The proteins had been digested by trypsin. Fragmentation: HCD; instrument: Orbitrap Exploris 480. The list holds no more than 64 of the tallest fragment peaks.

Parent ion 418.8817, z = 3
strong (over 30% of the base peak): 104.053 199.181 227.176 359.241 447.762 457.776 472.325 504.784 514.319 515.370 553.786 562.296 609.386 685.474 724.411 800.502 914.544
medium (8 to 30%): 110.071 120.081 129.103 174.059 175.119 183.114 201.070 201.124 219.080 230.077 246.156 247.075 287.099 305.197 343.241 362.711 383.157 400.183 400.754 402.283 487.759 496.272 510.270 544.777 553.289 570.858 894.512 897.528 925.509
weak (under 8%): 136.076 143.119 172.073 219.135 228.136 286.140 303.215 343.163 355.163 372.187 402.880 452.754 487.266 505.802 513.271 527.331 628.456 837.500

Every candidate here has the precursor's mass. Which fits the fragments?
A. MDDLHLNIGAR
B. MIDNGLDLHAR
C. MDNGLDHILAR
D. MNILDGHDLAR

MDNGLDHILAR, choice C. The number of matched b and y ions is 5 for A, 5 for B, 14 for C and 4 for D.

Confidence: 0.99
Assigned peaks: 104.053 M immonium | 110.071 H immonium | 172.073 internal NG | 175.119 y(1) | 199.181 internal IL-CO | 219.080 a(2) | 227.176 internal IL | 230.077 internal DN | 246.156 y(2) | 247.075 b(2) | 286.140 internal GLD | 287.099 internal DNG | 305.197 y(5) 2+ | 359.241 y(3) | 362.711 y(6) 2+ | 383.157 b(7)-H2O 2+ | 400.183 internal DNGL | 447.762 y(8) 2+ | 472.325 y(4) | 496.272 y(9)-NH3 2+ | 504.784 y(9) 2+ | 553.289 y(10)-H2O 2+ | 553.786 y(10)-NH3 2+ | 562.296 y(10) 2+ | 609.386 y(5) | 724.411 y(6) | 837.500 y(7) | 894.512 y(8)